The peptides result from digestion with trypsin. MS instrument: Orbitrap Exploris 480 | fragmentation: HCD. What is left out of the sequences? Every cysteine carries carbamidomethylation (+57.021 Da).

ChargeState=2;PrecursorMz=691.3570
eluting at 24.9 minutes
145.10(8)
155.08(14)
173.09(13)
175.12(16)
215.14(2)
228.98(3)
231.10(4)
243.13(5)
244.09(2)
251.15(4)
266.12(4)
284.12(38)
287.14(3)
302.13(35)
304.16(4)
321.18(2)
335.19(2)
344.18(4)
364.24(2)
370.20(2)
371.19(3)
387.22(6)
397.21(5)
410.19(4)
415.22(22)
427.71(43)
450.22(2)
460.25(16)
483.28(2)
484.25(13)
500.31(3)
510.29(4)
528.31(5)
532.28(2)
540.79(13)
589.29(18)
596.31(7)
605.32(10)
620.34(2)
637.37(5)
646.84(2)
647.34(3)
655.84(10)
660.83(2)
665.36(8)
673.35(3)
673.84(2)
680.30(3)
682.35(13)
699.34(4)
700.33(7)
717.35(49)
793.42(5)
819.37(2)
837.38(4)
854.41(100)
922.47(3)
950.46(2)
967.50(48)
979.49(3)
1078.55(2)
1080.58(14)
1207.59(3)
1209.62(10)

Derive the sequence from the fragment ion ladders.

Precursor record: m/z 691.3570 | charge 2+ | neutral mass 1380.699 Da.

Series: y; read from: C-terminus; start: water plus a proton (19.018):
y1 175.12: +156.10 = R
y2 304.16: +129.04 = E
y(n) 460.25: +156.09 = a gap consistent with R, or G + V
y(n) 589.29: +129.04 = E
y(n) 717.35: +128.06 = Q
y(n) 854.41: +137.06 = H
y(n) 967.50: +113.09 = L/I
y(n) 1080.58: +113.08 = L/I
y(n) 1209.62: +129.04 = E
Last y -> MH+ (whole peptide): 172.09 = a gap consistent with A + T

The b-ion series, read from the N-terminus, with a start of 1.007 (one proton):
b2 173.09: +172.08 = a gap consistent with A + T
b3 302.13: +129.04 = E
b4 415.22: +113.09 = L/I
b5 528.31: +113.09 = L/I
b6 665.36: +137.05 = H
b7 793.42: +128.06 = Q
b8 922.47: +129.05 = E
b9 979.49: +57.02 = G
b10 1078.55: +99.06 = V
b11 1207.59: +129.04 = E
What remains between the final b ion and the whole peptide (MH+, less water)? 156.11 = R

So far the sequence reads (172.08 Da)ELLHQEGVER, with masses in place of the unread parts. Any L could be I.

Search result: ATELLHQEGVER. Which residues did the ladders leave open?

AT weighs 172.085, for the gap of 172.08.
The whole peptide comes to 1380.700 Da, against 1380.699 measured.

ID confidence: almost certain
Peak assignments: 145.10 (a2) | 155.08 (b2-H2O) | 173.09 (b2) | 175.12 (y1) | 215.14 (internal-EL-CO) | 231.10 (internal-TE) | 243.13 (internal-EL) | 251.15 (internal-LH) | 266.12 (internal-HQ) | 284.12 (b3-H2O) | 287.14 (y2-NH3) | 302.13 (b3) | 304.16 (y2) | 344.18 (internal-TEL) | 364.24 (internal-LLH) | 387.22 (a4) | 397.21 (b7^2) | 415.22 (b4) | 427.71 (y7^2) | 460.25 (y4) | 484.25 (y8^2) | 500.31 (a5) | 510.29 (b5-H2O) | 528.31 (b5) | 532.28 (y9-NH3^2) | 540.79 (y9^2) | 589.29 (y5) | 596.31 (y10-H2O^2) | 605.32 (y10^2) | 637.37 (a6) | 646.84 (y11-H2O^2) | 655.84 (y11^2) | 665.36 (b6) | 682.35 (precursor-H2O^2) | 699.34 (y6-H2O) | 700.33 (y6-NH3) | 717.35 (y6) | 793.42 (b7) | 837.38 (y7-NH3) | 854.41 (y7) | 922.47 (b8) | 950.46 (y8-NH3) | 967.50 (y8) | 979.49 (b9) | 1078.55 (b10) | 1080.58 (y9) | 1207.59 (b11) | 1209.62 (y10)